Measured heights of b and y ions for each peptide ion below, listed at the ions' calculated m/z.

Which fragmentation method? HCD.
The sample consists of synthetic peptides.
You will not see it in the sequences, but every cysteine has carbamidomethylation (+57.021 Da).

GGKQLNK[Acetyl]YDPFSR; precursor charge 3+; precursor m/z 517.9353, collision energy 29
175.1190	7	y1
243.1452	1	b3
253.6397	21	y4²⁺
262.1510	3	y2
371.2037	4	b4
384.7218	15	b7²⁺
409.2194	8	y3
477.7376	1	y7²⁺
484.2878	10	b5
506.2722	100	y4
523.7669	1	b9²⁺
598.3307	7	b6
621.2991	28	y5
719.3779	5	y11²⁺
768.4363	10	b7
784.3624	19	y6
954.4680	3	y7
1046.5265	1	b9

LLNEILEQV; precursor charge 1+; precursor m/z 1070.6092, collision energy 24
227.1754	2	b2
246.1448	6	y2
341.2183	4	b3
375.1874	4	y3
470.2609	63	b4
488.2715	15	y4
583.3450	100	b5
601.3555	12	y5
696.4291	75	b6
730.3981	4	y6
825.4716	85	b7
844.4411	9	y7
953.5302	92	b8

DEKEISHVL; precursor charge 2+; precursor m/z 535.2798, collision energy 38
132.1019	21	y1
231.1703	71	y2
245.0768	60	b2
351.6689	3	b6²⁺
368.2292	61	y3
373.1718	21	b3
413.2451	31	y7²⁺
420.1983	86	b7²⁺
455.2613	56	y4
469.7325	6	b8²⁺
477.7664	5	y8²⁺
502.2144	80	b4
568.3453	40	y5
615.2985	39	b5
697.3879	53	y6
702.3304	100	b6
825.4828	28	y7
839.3893	94	b7
938.4578	3	b8

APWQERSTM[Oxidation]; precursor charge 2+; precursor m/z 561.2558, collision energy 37
166.0532	39	y1
169.0972	34	b2
267.1009	13	y2
355.1765	7	b3
477.2109	4	y7²⁺
483.2350	2	b4
510.2341	14	y4
525.7373	32	y8²⁺
639.2767	39	y5
767.3352	100	y6
953.4146	96	y7
1050.4673	4	y8

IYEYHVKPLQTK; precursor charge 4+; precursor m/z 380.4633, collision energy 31
147.1128	27	y1
248.1605	34	y2
293.6816	14	y5²⁺
317.5309	8	y8³⁺
371.8853	3	y9³⁺
376.2191	16	y3
475.7927	49	y8²⁺
489.3031	20	y4
557.3244	24	y9²⁺
586.3559	100	y5
621.8457	25	y10²⁺
714.4509	45	y6
813.5193	36	y7
950.5782	7	y8

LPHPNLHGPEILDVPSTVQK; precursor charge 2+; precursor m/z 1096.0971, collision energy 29
147.1128	1	y1
211.1441	2	b2
275.1714	14	y2
348.2030	25	b3
374.2398	9	y3
475.2875	5	y4
559.2987	2	b5
562.3195	3	y5
659.3723	62	y6
672.3828	7	b6
717.3804	17	b13²⁺
758.4407	32	y7
760.4094	3	y14²⁺
766.9146	19	b14²⁺
809.4417	17	b7
815.4410	2	b15²⁺
858.9570	2	b16²⁺
866.4631	5	b8
873.4677	7	y8
873.9729	6	y16²⁺
909.4809	5	b17²⁺
922.4993	41	y17²⁺
959.0151	10	b18²⁺
986.5517	5	y9
991.0287	100	y18²⁺
1023.0444	13	b19²⁺
1039.5551	11	y19²⁺
1092.5585	3	b10
1099.6357	3	y10
1205.6426	9	b11
1318.7267	4	b12
1325.7311	6	y12
1382.7526	15	y13
1433.7535	26	b13
1519.8115	7	y14
1532.8220	31	b14
1843.9912	7	y17

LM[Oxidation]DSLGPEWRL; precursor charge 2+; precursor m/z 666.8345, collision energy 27
132.1019	14	y1
261.1267	23	b2
288.2030	8	y2
376.1537	15	b3
463.1857	23	b4
474.2823	16	y3
576.2698	10	b5
601.2872	14	b10²⁺
610.2924	11	y10²⁺
700.3777	42	y5
757.3992	100	y6
870.4832	28	y7
957.5153	19	y8
1072.5422	91	y9
1219.5776	7	y10

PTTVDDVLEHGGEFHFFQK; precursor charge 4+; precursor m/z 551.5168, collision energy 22
199.1077	25	b2
427.2214	50	y6²⁺
525.5966	50	y13³⁺
617.2936	25	y10²⁺
668.9865	100	y17³⁺
702.6691	50	y18³⁺
902.9181	50	y15²⁺

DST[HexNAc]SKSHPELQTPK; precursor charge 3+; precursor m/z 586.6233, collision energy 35
147.1128	15	y1
203.0663	12	b2
244.1656	100	y2
345.2133	23	y3
406.7292	28	y7²⁺
473.2718	7	y4
475.2587	4	y8²⁺
518.7747	4	y9²⁺
582.8222	10	y10²⁺
586.3559	16	y5
626.3383	21	y11²⁺
707.3282	4	b11²⁺
778.4017	46	y12²⁺
812.4512	90	y7
949.5101	16	y8
1036.5422	29	y9
1164.6372	6	y10
1251.6692	5	y11